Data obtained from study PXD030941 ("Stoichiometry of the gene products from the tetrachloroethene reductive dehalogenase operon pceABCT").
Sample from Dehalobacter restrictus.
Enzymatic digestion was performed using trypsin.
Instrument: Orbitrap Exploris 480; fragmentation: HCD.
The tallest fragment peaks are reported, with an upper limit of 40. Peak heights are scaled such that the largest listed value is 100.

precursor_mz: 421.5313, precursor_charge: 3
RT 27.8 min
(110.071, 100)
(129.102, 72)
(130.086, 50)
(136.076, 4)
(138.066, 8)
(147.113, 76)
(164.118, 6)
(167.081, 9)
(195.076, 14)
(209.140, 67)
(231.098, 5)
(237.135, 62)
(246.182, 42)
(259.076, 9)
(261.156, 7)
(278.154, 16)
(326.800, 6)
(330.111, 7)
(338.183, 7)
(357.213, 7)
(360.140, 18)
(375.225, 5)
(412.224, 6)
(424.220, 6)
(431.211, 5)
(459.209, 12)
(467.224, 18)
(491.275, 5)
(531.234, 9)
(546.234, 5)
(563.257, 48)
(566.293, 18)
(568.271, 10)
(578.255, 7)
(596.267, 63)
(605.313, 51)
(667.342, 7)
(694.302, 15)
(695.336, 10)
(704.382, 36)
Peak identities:
147.113	y1 +K
531.234	b4
129.102	y1-H2O
130.086	y1-NH3
Sequences that fit:
1. MRQDAEANAEK (60%)
Likely also present: HVTEEVK, 2+, precursor 421.22. Ions: b2 237.135, y2 246.182, b3 338.183, y3 375.225, b4 467.224, b5 596.267, y5 605.313, b6 695.336, y6 704.382